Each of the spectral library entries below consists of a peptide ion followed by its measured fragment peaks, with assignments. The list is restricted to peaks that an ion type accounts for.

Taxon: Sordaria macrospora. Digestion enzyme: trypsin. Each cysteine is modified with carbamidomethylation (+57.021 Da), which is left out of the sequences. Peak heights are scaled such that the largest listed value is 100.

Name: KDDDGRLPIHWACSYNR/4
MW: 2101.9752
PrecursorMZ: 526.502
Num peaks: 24
159.09 89 immonium W
175.12 12 y1
272.13 6 y2-NH3
289.16 4 y2
440.71 5 b8-NH3++
452.22 8 y3
457.16 6 b4-NH3
474.18 8 b4
539.26 26 y4
699.29 84 y5
770.32 100 y6
939.38 9 y7-NH3
956.40 57 y7
982.53 10 a9
993.50 20 b9-NH3
1010.52 23 b9
1119.59 30 a10
1130.55 21 b10-NH3
1147.59 47 b10
1316.64 10 b11-NH3
1629.80 30 y13
1744.82 7 y14
1859.86 8 y15
1974.88 65 y16
Assignment confidence: 99%